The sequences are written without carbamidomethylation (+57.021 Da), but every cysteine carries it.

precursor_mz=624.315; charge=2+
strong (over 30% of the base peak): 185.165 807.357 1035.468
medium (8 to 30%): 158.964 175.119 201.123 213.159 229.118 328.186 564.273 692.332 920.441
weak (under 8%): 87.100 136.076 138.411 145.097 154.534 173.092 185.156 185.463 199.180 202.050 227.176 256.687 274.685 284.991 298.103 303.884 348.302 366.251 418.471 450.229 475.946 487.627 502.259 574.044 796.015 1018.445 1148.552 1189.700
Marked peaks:
m/z 175.119: y1 +R
m/z 450.229: y4 +TSS
m/z 564.273: y5 +N
m/z 692.332: y6 +Q
m/z 807.357: y7 +D
m/z 920.441: y8 +L
m/z 1035.468: y9 +D
m/z 1148.552: y10 +I
m/z 213.159: b2 +VI
m/z 328.186: b3 +D
m/z 1018.445: y9-17
m/z 185.165: a2
m/z 201.123: internal ID-28
m/z 229.118: internal ID
Best hit: VIDLDQNTSSR, probability 0.99
Elemental formula: C50H86N16O21
Theoretical neutral mass: 1246.6153 Da
Intensity explained: 77%
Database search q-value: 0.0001
Measured neutral mass: 1246.615 Da

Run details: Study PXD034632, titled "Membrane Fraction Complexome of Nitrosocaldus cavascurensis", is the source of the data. organism=Candidatus Nitrosocaldus cavascurensis. Recorded for this sample: material: cell membrane fraction; medium: freshwater medium with 1 mM ammonium chloride and 1 mM pyruvate; setting: bioreactor batch culture at 68 °C, pH 7.0; extract: n-dodecyl-beta-D-maltoside solubilized membrane proteins, blue-native PAGE gel bands. Protease: trypsin. The peptides were measured on Q Exactive HF. The software merged each recognised isotope cluster into one peak at charge 1.